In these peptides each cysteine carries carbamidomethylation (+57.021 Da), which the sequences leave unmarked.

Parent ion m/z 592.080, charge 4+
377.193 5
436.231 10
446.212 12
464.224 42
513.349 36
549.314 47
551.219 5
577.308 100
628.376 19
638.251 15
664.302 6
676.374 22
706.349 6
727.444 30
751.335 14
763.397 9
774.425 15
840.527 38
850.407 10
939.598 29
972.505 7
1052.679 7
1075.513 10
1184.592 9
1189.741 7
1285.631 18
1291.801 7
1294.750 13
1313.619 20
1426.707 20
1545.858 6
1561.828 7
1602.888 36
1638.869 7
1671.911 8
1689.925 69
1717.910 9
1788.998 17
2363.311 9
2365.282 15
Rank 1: RGYSLVSGGT[Dehydrated]DTHLVLVDLRPK
Probability correct: 35%
Alternatives: RGYSLVS[Dehydrated]GGTDTHLVLVDLRPK (prob. 20%); RGYSLVSGGTD[Dehydrated]THLVLVDLRPK (prob. 15%); RGYSLVSGGTDT[Dehydrated]HLVLVDLRPK (prob. 10%)
The site of the modification is ambiguous.
Measured neutral mass: 2364.291 Da
Fragment matches, assuming the first: b3+ (377.193), a4+ (436.231), b4-H2O+ (446.212), b4+ (464.224), y4+ (513.349), a5+ (549.314), b5+ (577.308), y5+ (628.376), b6+ (676.374), y6+ (727.444), y7+ (840.527), y8+ (939.598), y9+ (1052.679), b11+ (1075.513), y10+ (1189.741), a13+ (1285.631), b13+ (1313.619), b14+ (1426.707), y14+ (1545.858), y15+ (1602.888), b16+ (1638.869), y16-H2O+ (1671.911), y16+ (1689.925), y17+ (1788.998), precursor+ (2365.282)

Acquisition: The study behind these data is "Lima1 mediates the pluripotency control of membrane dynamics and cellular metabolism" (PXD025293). Sample source (organism): Mus musculus. Recorded for this sample: treatment: proximity-dependent biotinylation of Lima1 interactors; extract: anti-biotin antibody enrichment of biotinylated peptides. Digestion protease: trypsin. The measurements were made on timsTOF Pro. These are deconvoluted peaks, so an ion of higher charge, the precursor included, can appear at its 1+ m/z.